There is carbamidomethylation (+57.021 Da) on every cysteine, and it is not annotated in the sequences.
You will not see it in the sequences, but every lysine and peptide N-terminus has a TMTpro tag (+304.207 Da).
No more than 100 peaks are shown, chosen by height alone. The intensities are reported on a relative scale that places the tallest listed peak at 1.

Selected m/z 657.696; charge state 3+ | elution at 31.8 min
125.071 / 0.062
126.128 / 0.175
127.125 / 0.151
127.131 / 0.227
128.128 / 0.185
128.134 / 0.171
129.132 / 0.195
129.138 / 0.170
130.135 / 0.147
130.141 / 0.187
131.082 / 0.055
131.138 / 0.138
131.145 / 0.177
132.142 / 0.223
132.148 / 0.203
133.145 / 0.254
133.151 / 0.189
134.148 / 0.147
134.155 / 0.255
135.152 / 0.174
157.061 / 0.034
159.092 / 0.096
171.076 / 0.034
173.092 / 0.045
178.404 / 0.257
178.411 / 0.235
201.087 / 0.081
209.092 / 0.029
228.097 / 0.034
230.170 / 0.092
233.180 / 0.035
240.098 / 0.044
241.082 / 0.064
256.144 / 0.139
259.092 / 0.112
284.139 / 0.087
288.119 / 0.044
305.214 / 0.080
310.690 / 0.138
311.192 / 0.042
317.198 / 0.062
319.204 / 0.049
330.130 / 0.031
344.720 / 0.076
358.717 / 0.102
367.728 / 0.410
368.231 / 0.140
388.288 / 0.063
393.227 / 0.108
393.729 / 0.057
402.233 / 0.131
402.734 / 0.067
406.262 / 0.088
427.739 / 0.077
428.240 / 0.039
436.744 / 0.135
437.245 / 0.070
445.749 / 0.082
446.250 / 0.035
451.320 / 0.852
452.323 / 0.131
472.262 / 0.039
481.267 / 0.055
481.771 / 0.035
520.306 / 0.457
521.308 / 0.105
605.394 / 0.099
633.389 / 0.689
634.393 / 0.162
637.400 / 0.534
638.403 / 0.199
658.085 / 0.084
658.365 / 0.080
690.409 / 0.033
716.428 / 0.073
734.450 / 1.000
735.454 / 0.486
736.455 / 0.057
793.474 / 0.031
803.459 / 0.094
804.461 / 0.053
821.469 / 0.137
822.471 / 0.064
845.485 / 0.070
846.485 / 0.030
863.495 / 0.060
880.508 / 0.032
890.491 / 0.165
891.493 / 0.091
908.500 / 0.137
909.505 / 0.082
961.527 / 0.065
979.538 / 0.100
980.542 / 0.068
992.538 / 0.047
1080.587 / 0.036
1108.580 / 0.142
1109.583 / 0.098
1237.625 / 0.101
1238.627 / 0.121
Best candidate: TNLTSSAEEPWK (secure)
Molecular formula: C75[13C]14H141N17[15N]4O28
Cleavages seen: 10 of 11
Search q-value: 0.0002
From protein: Lysine-specific demethylase 6A (KDM6A, O15550)
Position in protein: 622-633
Precursor neutral mass: 1970.066 Da
Order not shown by the fragments: T4-S5
Fragment ions: y1 = 451.320, y2 = 637.400, y2++ = 319.204, y3++ = 367.728, y4 = 863.495, y5 = 992.538, b1 = 406.262, b2 = 520.306, b3 = 633.389, b5 = 821.469, b6 = 908.500, b7 = 979.538, b8 = 1108.580, b9 = 1237.625, y2-NH3++ = 310.690, y4-H2O = 845.485, b4-H2O = 716.428, b5-H2O = 803.459, b6-H2O = 890.491, b7-H2O = 961.527, a3 = 605.394, a5 = 793.474, a6 = 880.508, a8 = 1080.587, internal AE-CO = 173.092, internal AE = 201.087, internal EE-H2O = 241.082, internal PW-CO = 256.144, internal EE = 259.092, internal PW = 284.139, internal SAE = 288.119, internal AEE = 330.130, immonium W = 159.092, cleaved tag = 305.214, reporter ion = 126.128, reporter ion = 127.125, reporter ion = 127.131, reporter ion = 128.128, reporter ion = 128.134, reporter ion = 129.132, reporter ion = 129.138, reporter ion = 130.135, reporter ion = 130.141, reporter ion = 131.138, reporter ion = 131.145, reporter ion = 132.142, reporter ion = 132.148, reporter ion = 133.145, reporter ion = 133.151, reporter ion = 134.148, reporter ion = 134.155, reporter ion = 135.152, y2-NH3++ 13C = 311.192, y3++ 13C = 368.231, y1 13C = 452.323, b2 13C = 521.308, b3 13C = 634.393, y2 13C = 638.403, b5-H2O 13C = 804.461, b5 13C = 822.471, y4-H2O 13C = 846.485, b6-H2O 13C = 891.493, b6 13C = 909.505, b7 13C = 980.542, b8 13C = 1109.583, b9 13C = 1238.627

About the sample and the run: Taxonomy: Homo sapiens. The proteins were cleaved with trypsin. Instrument and fragmentation method: Orbitrap Fusion Lumos, HCD.